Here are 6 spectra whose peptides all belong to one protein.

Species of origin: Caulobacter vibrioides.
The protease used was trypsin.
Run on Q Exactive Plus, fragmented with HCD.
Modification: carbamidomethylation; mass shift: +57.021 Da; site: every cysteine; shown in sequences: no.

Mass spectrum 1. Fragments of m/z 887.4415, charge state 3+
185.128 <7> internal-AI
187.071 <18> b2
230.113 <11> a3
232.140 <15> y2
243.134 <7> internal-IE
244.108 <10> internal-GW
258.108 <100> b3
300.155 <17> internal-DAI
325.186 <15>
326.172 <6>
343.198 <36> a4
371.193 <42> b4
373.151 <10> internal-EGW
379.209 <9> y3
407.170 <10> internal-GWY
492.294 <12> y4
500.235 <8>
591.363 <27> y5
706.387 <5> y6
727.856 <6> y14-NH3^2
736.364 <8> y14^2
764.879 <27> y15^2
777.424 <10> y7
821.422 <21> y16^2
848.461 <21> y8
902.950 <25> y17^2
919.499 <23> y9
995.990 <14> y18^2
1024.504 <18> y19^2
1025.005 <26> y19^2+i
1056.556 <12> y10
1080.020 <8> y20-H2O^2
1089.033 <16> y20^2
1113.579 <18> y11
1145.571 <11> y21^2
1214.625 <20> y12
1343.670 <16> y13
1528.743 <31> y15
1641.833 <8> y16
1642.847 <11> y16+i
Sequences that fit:
- ADAIIEGWYLGQETGHAAADVLFGR, high

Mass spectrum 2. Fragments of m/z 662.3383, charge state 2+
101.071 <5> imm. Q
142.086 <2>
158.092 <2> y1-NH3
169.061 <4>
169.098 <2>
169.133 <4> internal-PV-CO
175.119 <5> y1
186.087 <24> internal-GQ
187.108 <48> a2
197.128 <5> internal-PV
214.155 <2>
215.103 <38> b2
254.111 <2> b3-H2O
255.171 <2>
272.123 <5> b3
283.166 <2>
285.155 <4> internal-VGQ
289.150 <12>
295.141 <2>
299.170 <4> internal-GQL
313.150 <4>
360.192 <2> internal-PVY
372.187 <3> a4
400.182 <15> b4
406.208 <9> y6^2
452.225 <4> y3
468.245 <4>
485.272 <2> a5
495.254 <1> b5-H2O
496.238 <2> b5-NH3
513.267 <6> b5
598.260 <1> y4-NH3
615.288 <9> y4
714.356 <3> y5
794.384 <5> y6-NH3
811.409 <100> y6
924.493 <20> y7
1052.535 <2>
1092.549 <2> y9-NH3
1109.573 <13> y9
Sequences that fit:
- DVGQLPVYYNR, high

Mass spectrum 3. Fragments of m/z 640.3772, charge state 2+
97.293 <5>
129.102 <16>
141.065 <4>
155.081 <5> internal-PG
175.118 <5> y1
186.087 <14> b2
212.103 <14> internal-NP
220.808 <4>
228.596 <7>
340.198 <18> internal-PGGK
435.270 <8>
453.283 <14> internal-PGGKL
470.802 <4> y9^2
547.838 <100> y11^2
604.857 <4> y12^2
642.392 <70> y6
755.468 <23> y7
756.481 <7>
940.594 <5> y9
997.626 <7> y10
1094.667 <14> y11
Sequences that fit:
- ANPGGKLPVSIAR, high

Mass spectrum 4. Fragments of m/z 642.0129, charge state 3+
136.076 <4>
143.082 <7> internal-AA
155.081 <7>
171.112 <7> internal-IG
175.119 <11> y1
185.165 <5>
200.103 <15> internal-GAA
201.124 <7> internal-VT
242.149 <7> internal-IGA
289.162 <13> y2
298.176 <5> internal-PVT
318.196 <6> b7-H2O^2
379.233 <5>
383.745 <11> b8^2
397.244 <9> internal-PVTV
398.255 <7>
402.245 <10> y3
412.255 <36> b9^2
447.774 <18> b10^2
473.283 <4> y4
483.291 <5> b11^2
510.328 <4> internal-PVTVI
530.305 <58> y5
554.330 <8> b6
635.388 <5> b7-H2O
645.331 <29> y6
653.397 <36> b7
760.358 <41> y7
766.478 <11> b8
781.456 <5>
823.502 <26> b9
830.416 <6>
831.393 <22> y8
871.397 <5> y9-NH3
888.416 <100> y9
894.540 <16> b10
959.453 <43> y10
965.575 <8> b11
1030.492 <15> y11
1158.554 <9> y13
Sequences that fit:
- GAKPVTVIGAAAGADDGAINR, high

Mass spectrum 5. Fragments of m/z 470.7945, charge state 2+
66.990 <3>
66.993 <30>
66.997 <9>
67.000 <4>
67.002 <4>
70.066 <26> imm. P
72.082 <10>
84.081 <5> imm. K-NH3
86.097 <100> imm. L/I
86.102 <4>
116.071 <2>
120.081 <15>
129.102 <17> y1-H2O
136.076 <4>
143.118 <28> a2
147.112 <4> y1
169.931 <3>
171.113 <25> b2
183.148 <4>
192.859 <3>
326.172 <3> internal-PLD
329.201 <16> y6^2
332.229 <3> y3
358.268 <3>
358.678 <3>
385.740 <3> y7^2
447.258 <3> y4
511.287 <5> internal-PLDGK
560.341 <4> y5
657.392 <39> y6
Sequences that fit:
- GLLPLDGKK, high

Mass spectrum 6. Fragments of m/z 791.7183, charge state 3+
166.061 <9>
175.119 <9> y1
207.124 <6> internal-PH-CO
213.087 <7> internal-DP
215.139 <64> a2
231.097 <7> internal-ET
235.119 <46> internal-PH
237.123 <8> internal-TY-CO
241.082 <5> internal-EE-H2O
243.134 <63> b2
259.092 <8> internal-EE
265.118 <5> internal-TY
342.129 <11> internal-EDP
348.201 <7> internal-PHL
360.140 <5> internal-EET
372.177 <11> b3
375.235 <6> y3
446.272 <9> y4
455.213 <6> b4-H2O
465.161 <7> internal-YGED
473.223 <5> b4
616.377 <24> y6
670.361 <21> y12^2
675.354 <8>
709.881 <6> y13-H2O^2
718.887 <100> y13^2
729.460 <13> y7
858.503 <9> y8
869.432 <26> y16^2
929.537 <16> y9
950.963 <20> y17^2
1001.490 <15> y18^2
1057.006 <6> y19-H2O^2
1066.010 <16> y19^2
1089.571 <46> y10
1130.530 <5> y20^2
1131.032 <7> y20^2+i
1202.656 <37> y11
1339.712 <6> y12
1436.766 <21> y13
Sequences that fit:
- IEETYGEDPHLCAEIGLASIR, high

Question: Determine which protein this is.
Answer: beta-glucosidase (CCNA_03149, A0A0H3CBJ4).

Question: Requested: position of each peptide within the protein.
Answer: GAKPVTVIGAAAGADDGAINR (110-130), IEETYGEDPHLCAEIGLASIR (224-244), GLLPLDGKK (455-463), ADAIIEGWYLGQETGHAAADVLFGR (616-640), ANPGGKLPVSIAR (641-653), DVGQLPVYYNR (654-664).

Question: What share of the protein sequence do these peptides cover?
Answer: 12%, that is 100 of 806 residues.